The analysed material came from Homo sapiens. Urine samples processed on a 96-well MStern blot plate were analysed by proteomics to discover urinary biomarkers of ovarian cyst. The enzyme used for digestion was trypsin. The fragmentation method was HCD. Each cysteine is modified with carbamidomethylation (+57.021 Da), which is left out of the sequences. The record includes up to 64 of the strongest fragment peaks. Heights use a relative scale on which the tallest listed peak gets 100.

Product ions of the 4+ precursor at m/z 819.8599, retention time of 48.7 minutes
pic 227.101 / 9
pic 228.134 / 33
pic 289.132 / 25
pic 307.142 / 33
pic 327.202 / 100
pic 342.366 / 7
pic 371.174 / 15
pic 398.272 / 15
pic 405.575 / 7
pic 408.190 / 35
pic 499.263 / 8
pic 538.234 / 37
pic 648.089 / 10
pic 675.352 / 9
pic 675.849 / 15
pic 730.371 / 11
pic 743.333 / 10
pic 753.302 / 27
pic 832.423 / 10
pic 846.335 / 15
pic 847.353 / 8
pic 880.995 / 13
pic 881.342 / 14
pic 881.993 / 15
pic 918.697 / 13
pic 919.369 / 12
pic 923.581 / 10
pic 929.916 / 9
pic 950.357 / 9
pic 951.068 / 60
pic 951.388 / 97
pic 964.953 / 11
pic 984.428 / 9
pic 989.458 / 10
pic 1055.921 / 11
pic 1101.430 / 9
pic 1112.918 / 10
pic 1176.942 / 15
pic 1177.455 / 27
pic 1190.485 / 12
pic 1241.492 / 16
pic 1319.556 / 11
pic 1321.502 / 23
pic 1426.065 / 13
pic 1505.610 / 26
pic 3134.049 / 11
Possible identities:
#1 VLNVPLCKEDCEQWWEDCRTSYTCK [very strong]
Modifications: only the fixed ones
Calculated mass: 3275.4144 Da
Explained intensity: 56%
Cleavages seen: 12 of 24
Protein: Folate receptor alpha (FOLR1, P15328)
Protein positions: 129-153
Taxon: Homo sapiens
Residues the ladder does not order: V1-N3, C7-K8, E9-Q13, C18-Y22, C24-K25
Peak assignments: 228.134 -> LN internal | 289.132 -> y2-18 | 307.142 -> y2 | 327.202 -> b3 | 371.174 -> PLC internal | 408.190 -> y3 | 499.263 -> PLCK internal | 538.234 -> y8^2+ | 743.333 -> PLCKED internal | 753.302 -> y11^2+ | 846.335 -> y12^2+ | 880.995 -> y19^3+ | 918.697 -> y20^3+ | 951.068 -> y21^3+ | 1176.942 -> y17^2+ | 1190.485 -> y9 | 1319.556 -> y10 | 1426.065 -> y21^2+ | 1505.610 -> y11